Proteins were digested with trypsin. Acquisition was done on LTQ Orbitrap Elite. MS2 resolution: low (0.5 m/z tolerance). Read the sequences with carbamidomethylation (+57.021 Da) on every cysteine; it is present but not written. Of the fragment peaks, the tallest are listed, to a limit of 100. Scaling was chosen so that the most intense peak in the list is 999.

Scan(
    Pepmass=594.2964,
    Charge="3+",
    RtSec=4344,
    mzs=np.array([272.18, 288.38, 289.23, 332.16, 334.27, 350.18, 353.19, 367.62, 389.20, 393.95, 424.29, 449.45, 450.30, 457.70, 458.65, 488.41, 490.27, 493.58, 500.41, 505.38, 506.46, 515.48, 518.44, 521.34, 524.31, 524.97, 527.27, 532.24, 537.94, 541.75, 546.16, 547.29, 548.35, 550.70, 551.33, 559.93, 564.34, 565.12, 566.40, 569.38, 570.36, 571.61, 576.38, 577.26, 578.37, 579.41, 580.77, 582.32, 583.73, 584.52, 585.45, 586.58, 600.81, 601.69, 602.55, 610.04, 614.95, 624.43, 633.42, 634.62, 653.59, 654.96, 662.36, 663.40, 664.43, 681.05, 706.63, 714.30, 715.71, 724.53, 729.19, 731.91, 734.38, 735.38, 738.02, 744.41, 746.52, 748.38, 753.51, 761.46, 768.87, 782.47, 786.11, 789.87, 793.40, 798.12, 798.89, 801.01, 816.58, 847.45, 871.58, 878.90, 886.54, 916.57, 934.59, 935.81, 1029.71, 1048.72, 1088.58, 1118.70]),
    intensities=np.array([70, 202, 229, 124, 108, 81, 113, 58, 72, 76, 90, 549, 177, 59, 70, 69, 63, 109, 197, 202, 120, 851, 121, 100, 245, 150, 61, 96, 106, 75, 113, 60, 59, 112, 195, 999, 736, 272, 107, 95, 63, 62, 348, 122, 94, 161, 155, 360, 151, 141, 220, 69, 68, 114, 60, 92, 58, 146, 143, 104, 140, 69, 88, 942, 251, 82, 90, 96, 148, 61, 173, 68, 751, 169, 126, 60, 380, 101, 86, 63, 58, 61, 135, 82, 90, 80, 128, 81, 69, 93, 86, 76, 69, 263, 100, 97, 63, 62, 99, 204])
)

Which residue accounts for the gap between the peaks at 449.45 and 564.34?
A gap of 114.89 fits aspartate (D), residue mass 115.03.

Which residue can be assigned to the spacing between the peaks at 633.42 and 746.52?
The gap is 113.10, which matches leucine or isoleucine (L/I), residue mass 113.08.

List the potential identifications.
WFDLALTSLAVDCGGR - confident, 99%

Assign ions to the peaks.
  559.93 b10(2+)
  663.40 y6
  515.48 b9-18(2+)
  734.38 y7
  564.34 y5
  449.45 y4
  746.52 b6
  916.57 b8-18 or y9-18
  664.43 y6 isotope
  524.31 b9(2+)
  289.23 y3
  1118.70 b10
  450.30 y4 isotope
  735.38 y7 isotope
  633.42 b5
  518.44 y10(2+)
  334.27 b2
  934.59 y9 or b8
  847.45 y8 or b7
  798.12 y15(2+)
  1029.71 b9-18
  724.53 y14(2+)